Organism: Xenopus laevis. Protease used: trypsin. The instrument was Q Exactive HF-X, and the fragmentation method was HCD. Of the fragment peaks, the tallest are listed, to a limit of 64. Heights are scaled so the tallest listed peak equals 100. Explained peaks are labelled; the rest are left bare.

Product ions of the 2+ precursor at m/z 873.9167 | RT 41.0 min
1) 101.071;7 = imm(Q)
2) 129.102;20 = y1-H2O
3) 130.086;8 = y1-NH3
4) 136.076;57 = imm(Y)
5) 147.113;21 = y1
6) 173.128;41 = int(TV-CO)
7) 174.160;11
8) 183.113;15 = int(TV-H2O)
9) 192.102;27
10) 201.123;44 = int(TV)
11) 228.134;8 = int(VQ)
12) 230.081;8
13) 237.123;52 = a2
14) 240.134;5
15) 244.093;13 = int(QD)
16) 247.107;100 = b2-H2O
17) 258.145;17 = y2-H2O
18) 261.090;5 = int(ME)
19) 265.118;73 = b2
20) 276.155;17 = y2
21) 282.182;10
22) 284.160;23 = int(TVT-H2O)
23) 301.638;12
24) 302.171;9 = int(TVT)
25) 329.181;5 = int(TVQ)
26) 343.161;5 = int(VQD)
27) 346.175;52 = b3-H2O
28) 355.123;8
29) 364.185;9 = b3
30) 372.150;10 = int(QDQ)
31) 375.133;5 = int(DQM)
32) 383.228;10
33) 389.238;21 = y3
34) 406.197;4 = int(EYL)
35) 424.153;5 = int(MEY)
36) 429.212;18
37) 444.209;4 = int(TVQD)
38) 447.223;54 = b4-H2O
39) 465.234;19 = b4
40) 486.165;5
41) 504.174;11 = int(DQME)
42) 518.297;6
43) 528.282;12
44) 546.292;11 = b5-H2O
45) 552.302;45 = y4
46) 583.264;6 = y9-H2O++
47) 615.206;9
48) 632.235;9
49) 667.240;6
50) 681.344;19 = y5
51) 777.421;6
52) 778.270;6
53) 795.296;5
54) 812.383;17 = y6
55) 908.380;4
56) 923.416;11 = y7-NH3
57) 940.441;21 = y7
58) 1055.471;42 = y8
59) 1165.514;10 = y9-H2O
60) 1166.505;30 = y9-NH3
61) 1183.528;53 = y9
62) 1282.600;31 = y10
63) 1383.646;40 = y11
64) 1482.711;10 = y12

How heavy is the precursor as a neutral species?
The m/z less the proton mass (1.00728), all multiplied by 2, is 1745.819 Da.

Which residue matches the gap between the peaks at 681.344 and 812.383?
The two peaks differ by 131.039; this matches methionine (M), residue mass 131.040.

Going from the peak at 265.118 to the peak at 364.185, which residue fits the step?
The step is 99.067; valine (V) has residue mass 99.068 and matches it.

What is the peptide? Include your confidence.
YTVTVQDQMEYLEK
Est. probability: 99%